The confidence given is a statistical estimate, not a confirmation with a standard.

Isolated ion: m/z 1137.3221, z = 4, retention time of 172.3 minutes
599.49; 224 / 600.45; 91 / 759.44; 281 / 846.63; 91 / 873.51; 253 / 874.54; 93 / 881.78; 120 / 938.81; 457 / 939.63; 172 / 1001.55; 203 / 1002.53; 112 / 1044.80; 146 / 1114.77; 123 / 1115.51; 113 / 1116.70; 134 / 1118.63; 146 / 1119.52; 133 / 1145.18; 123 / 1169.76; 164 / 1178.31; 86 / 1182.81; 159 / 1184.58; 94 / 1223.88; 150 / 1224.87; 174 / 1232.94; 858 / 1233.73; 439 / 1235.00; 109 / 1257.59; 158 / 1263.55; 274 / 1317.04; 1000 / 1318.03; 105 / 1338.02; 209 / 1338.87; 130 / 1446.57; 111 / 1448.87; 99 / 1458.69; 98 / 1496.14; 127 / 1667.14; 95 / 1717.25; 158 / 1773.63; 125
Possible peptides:
1) (+229.16)-FLGPEIFFHPEFANPDFTQPISEVVDEVIQNC(+57.02)PIDVR selected as M+1: long shot
2) (+229.16)-FLGPEIFFHPEFAN(+0.98)PDFTQPISEVVDEVIQNC(+57.02)PIDVR: long shot
3) (+229.16)-FLGPEIFFHPEFANPDFTQPISEVVDEVIQN(+0.98)C(+57.02)PIDVR: long shot
4) (+229.16)-FLGPEIFFHPEFANPDFTQPISEVVDEVIQ(+0.98)NC(+57.02)PIDVR: long shot
Observed mass: 4545.259 Da (M+1 peak)
Ions assigned, taking the likeliest candidate: 599.49 [y5+], 600.45 [y5+ M+1], 759.44 [y6+], 873.51 [y7+], 874.54 [y7+ M+1], 881.78 [b13++], 938.81 [b14++], 1001.55 [y8+], 1002.53 [y8+ M+1], 1044.80 [b16++], 1114.77 [y9+], 1223.88 [b19-H2O++], 1232.94 [b19++], 1338.02 [b21++], 1667.14 [b27++]

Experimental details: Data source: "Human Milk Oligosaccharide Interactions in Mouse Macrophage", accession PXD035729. organism=Mus musculus. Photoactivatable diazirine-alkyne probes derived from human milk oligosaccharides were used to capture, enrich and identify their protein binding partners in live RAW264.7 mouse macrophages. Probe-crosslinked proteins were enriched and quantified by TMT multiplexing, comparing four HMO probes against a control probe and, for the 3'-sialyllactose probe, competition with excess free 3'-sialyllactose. Sample details: strain: RAW 264.7; material: macrophage cells; extract: streptavidin enrichment of probe-crosslinked proteins. Peptides were produced with trypsin as the protease. Spectra were acquired by CID fragmentation. Low-resolution MS/MS; allow 0.5 m/z on fragment masses.